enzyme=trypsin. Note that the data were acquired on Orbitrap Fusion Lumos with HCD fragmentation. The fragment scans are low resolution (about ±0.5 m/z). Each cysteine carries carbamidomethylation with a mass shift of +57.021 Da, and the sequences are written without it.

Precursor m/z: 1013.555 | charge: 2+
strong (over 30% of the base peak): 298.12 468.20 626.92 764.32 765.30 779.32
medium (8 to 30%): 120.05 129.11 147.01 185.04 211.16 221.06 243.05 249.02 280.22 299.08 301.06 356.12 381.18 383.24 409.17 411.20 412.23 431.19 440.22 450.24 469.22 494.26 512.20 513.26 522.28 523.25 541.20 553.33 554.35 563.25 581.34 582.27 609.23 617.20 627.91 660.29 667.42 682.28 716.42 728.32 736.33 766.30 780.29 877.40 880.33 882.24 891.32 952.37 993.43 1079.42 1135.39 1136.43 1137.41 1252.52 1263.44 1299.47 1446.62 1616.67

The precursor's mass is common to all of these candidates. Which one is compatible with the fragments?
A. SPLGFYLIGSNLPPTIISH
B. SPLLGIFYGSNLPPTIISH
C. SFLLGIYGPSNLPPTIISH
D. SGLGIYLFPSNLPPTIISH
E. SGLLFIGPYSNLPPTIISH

The answer is B. b and y ion matches: 10 for A, 15 for B, 7 for C, 6 for D and 6 for E.

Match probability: 99%
Annotated peaks:
120.05: immonium F
185.04: b2
243.05: y2
298.12: b3
356.12: y3
383.24: a4
411.20: b4
440.22: a5
450.24: b5-H2O
468.20: b5
469.22: y4
553.33: a6
563.25: b6-H2O
581.34: b6
667.42: y6
728.32: b7
764.32: y7
877.40: y8
891.32: b8